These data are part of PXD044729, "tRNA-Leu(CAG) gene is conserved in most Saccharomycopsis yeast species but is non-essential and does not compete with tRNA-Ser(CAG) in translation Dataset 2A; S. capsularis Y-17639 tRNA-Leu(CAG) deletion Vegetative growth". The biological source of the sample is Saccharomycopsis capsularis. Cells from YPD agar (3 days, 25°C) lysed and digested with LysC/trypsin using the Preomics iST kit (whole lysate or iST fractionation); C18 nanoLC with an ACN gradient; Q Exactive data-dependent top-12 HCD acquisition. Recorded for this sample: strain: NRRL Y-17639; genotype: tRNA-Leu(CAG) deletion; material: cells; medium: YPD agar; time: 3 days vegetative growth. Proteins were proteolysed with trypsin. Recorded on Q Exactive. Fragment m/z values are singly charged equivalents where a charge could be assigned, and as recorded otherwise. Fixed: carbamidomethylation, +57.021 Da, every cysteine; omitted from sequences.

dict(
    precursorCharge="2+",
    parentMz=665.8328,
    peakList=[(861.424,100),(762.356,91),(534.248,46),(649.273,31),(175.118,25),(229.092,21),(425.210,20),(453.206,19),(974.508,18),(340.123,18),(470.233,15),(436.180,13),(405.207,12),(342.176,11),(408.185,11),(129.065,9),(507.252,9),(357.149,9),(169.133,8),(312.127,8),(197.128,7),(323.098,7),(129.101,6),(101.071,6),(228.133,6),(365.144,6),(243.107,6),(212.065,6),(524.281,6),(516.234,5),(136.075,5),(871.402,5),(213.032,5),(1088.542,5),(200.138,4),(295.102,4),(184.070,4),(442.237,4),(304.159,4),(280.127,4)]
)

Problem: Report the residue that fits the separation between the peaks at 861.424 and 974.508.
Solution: The separation is 113.084, consistent with leucine or isoleucine (L/I) at residue mass 113.084.

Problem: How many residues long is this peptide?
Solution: 12 amino acid residues.

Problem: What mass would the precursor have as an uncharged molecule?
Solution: That works out to 1329.651 Da: (m/z − 1.00728) × 2.

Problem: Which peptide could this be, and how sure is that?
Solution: GANNLVLDETER
Confidence in the match: 0.99

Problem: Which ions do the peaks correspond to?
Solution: 101.071 = a2, 129.065 = b2, 175.118 = y1, 200.138 = int. NL-CO, 228.133 = int. NL, 229.092 = int. NN, 243.107 = b3, 304.159 = y2, 340.123 = b4-NH3, 342.176 = int. NNL, 357.149 = b4, 405.207 = y3, 442.237 = a5, 453.206 = b5-NH3, 470.233 = b5, 516.234 = y4-H2O, 534.248 = y4, 649.273 = y5, 762.356 = y6, 861.424 = y7, 974.508 = y8, 1088.542 = y9

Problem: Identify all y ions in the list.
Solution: y1, y2, y3, y4, y5, y6, y7, y8 and y9.

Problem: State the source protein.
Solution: T-complex protein 1 subunit delta (DASC09_012760, A0AAV5QGW1, Saccharomycopsis crataegensis), residues 388 to 399.